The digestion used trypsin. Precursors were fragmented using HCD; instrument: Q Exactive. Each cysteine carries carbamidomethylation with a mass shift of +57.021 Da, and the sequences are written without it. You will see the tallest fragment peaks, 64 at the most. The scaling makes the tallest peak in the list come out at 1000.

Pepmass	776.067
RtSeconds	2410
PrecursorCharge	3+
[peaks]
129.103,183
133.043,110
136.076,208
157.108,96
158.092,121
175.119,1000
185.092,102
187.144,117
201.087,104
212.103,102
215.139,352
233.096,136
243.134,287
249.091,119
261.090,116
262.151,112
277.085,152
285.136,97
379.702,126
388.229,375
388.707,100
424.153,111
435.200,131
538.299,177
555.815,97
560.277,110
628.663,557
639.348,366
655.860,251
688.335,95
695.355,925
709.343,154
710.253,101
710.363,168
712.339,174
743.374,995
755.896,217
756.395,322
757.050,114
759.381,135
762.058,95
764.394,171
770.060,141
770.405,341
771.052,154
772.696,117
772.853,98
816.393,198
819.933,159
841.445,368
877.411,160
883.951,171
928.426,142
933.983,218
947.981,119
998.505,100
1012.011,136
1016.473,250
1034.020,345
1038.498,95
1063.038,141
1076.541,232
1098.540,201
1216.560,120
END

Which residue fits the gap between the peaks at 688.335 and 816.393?
The interval measures 128.058 and matches glutamine (Q), residue mass 128.059.

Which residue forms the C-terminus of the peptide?
The residue is arginine (R).

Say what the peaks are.
175.119 is y1, 560.277 is y4, 688.335 is y5, 816.393 is y6, 1016.473 is y8, 1216.560 is y10, 743.374 is y12++, 695.355 is y17+++, 243.134 is b2, 841.445 is b7, 555.815 is b9++, 655.860 is b11++, 755.896 is b13++, 819.933 is b14++, 883.951 is b15++, 947.981 is b16++, 1012.011 is b17++, 1076.541 is b18++, 157.108 is y1-H2O, 158.092 is y1-NH3, 933.983 is y15-NH3++, 998.505 is y16-NH3++, 1034.020 is y17-NH3++, 1098.540 is y18-NH3++, 215.139 is a2, 770.060 is parent-H2O+++, 201.087 is int. EA, 756.395 is b13++ 13C

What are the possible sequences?
* LEAELREIRAEAEQQQQER | 0.99